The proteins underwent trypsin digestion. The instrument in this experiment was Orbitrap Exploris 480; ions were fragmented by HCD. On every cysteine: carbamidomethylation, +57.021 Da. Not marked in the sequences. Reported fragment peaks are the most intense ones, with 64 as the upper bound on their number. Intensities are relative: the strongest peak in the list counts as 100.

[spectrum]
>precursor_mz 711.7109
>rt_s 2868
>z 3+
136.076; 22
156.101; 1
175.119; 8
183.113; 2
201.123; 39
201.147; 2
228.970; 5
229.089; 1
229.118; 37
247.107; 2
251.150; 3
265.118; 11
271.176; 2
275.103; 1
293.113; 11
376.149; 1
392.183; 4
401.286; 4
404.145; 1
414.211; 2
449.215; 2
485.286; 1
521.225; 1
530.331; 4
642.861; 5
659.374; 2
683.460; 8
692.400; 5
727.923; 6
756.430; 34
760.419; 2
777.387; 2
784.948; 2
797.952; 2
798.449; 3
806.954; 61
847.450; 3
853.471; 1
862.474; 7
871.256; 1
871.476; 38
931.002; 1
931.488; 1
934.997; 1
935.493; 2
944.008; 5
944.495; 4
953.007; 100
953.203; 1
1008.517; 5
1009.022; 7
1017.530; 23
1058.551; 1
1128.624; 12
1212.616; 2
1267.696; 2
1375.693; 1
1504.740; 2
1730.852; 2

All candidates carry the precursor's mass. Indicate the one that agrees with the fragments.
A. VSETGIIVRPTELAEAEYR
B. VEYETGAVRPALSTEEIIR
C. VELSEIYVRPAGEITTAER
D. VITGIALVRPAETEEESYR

Result: B, VEYETGAVRPALSTEEIIR.

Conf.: 99%
Peak assignments:
175.119	y1
401.286	y3
201.147	y3++
530.331	y4
659.374	y5
760.419	y6
847.450	y7
1128.624	y10
642.861	y11++
692.400	y12++
727.923	y13++
756.430	y14++
806.954	y15++
871.476	y16++
953.007	y17++
1017.530	y18++
229.118	b2
392.183	b3
521.225	b4
271.176	y2-NH3
1267.696	y11-NH3
797.952	y15-H2O++
798.449	y15-NH3++
862.474	y16-H2O++
944.008	y17-H2O++
944.495	y17-NH3++
1008.517	y18-H2O++
1009.022	y18-NH3++
201.123	a2
265.118	int. EY-CO
275.103	int. EY-H2O
293.113	int. EY
136.076	imm Y